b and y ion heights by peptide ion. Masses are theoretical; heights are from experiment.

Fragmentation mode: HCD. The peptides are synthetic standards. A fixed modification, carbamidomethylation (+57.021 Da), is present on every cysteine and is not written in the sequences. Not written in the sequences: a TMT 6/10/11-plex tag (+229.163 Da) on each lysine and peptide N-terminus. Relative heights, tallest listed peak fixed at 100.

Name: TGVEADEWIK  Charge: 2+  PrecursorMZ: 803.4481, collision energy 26
peak 802.414 100 b6; peak 376.276 99 y1
peak 804.482 90 y4; peak 931.457 49 b7
peak 616.350 47 b4; peak 675.439 43 y3
peak 1230.620 42 b9; peak 487.308 37 b3
peak 990.546 37 y6; peak 1117.536 35 b8
peak 331.218 33 b1; peak 489.360 31 y2
peak 1119.588 29 y7; peak 1275.678 27 y9
peak 687.387 20 b5; peak 919.509 18 y5
peak 388.239 14 b2; peak 1218.657 7 y8

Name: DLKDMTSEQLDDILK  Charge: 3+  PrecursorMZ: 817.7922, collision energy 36
peak 376.276 100 y1; peak 465.787 96 b4^2
peak 489.360 57 y2; peak 753.897 43 b9^2
peak 602.444 39 y3; peak 689.868 39 b8^2
peak 925.466 35 b12^2; peak 717.471 29 y4
peak 832.498 28 y5; peak 345.197 26 b1
peak 867.953 18 b11^2; peak 531.307 16 b5^2
peak 581.831 16 b6^2; peak 625.347 15 b7^2
peak 810.439 13 b10^2; peak 945.582 11 y6
peak 408.273 6 b3^2; peak 458.281 5 b2
peak 930.566 5 b4; peak 982.008 5 b13^2
peak 1073.640 5 y7; peak 1054.090 4 y14^2
peak 815.539 2 b3; peak 1038.550 2 b14^2
peak 1061.607 2 b5; peak 1162.654 2 b6
peak 1202.683 2 y8; peak 1289.715 2 y9
peak 1378.729 2 b8; peak 1390.763 1 y10
peak 1521.803 1 y11

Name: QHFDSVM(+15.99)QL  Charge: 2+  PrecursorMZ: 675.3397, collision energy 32
peak 545.763 100 b7^2; peak 943.484 65 b6
peak 422.711 57 b5^2; peak 757.383 39 b4
peak 844.415 37 b5; peak 472.245 36 b6^2
peak 407.196 31 y3; peak 1090.519 29 b7
peak 609.792 26 b8^2; peak 379.195 22 b4^2
peak 495.288 22 b2; peak 260.160 20 y2
peak 642.356 14 b3; peak 358.229 10 b1
peak 132.102 2 y1